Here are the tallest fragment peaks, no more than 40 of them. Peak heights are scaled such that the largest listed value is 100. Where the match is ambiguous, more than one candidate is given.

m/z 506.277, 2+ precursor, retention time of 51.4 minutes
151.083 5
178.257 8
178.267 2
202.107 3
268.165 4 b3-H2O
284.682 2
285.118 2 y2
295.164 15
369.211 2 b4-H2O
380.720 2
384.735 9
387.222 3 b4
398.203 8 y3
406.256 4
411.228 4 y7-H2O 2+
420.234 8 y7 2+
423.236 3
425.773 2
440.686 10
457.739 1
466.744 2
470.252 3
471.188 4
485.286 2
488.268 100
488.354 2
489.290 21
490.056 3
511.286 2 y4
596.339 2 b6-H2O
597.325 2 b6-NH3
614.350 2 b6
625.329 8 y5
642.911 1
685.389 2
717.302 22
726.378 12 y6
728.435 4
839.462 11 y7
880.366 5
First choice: ATLTNILEH, near certain
Modifications: none; Molecular formula: C44H74N12O15; Calculated monoisotopic mass: 1010.5397 Da; Matched intensity: 22%; Bonds covered: 6 of 8; Taxon: Homo sapiens; Neutral mass: 1010.539 Da

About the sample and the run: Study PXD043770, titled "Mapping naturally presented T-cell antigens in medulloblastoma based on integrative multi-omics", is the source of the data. Organism: Homo sapiens. Keep in mind that nobody digested this sample with a protease before measuring it. These are CID spectra acquired on Orbitrap Fusion Lumos.